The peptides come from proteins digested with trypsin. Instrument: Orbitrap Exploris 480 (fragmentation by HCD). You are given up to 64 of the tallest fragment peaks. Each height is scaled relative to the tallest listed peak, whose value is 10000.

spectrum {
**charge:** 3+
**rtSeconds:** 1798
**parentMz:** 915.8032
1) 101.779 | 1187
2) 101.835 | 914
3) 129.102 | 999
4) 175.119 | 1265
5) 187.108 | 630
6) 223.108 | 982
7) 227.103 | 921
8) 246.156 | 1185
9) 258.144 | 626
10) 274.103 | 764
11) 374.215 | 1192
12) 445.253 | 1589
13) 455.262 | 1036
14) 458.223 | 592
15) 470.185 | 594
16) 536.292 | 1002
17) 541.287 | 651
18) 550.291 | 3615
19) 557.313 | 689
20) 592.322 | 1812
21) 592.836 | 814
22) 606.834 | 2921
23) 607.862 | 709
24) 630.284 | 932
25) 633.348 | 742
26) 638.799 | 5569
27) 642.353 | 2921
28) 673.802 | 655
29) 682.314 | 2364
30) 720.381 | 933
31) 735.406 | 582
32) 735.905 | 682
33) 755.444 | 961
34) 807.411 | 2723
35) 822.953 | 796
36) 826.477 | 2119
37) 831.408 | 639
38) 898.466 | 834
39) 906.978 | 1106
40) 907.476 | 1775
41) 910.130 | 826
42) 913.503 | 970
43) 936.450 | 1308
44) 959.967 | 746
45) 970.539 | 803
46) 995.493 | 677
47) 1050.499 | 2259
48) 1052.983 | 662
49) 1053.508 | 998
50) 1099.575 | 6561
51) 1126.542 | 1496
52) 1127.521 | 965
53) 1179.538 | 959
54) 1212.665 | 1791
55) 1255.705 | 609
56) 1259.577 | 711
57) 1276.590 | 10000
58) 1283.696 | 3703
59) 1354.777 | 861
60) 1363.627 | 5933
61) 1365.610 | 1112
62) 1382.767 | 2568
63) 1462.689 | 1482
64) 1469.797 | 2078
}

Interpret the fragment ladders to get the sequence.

The precursor at m/z 915.8032, charge 3+, has a neutral mass of 2744.388 Da.

The y-ion series, read from the C-terminus, with a start of 19.018 (water plus a proton):
y1 175.119: +156.101 = R
y2 246.156: +71.037 = A
y3 374.215: +128.059 = Q
y4 445.253: +71.038 = A
y5 592.322: +147.069 = F
y6 720.381: +128.059 = Q
y7 807.411: +87.030 = S
y8 936.450: +129.039 = E
y9 1050.499: +114.049 = N
y10 1179.538: +129.039 = E
y11 1276.590: +97.052 = P
y12 1363.627: +87.037 = S
y13 1462.689: +99.062 = V
Beyond the last y ion, up to the whole peptide (MH+): 1282.71 = residues left unassigned

b ladder (N-terminus first), start = proton (1.007):
b(n) 642.353: +641.346 = residues left unassigned
b(n) 755.444: +113.091 = L/I
b(n) 826.477: +71.033 = A
b(n) 913.503: +87.026 = S
b(n) 970.539: +57.036 = G
b(n) 1099.575: +129.036 = E
b(n) 1212.665: +113.090 = L/I
b(n) 1283.696: +71.031 = A
b(n) 1382.767: +99.071 = V
b(n) 1469.797: +87.030 = S

The steps fix <641.346>LASGELAVSPENESQFAQAR, where a mass stands for residues that they leave open. Each L may be isoleucine.

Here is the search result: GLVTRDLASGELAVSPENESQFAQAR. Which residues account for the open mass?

641.346 = GLVTRD (calculated 641.350)
The whole peptide comes to 2744.373 Da, against 2744.388 measured.

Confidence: very high, 99%
Peak labels:
175.119: y1
246.156: y2
374.215: y3
445.253: y4
592.322: y5
720.381: y6
807.411: y7
936.450: y8
1050.499: y9
1179.538: y10
1276.590: y11
638.799: y11^2+
1363.627: y12
682.314: y12^2+
1462.689: y13
642.353: b6
755.444: b7
826.477: b8
913.503: b9
970.539: b10
1099.575: b11
550.291: b11^2+
1212.665: b12
606.834: b12^2+
1283.696: b13
1382.767: b14
1469.797: b15
735.406: b15^2+
1259.577: y11-NH3
630.284: y11-NH3^2+
673.802: y12-NH3^2+
541.287: b11-H2O^2+
633.348: b13-H2O^2+
1255.705: a13
1354.777: a14
910.130: p-NH3^3+
187.108: int. VS
227.103: int. PE
258.144: int. AVS
274.103: int. SGE
470.185: int. PENE
735.905: b15^2+ iso1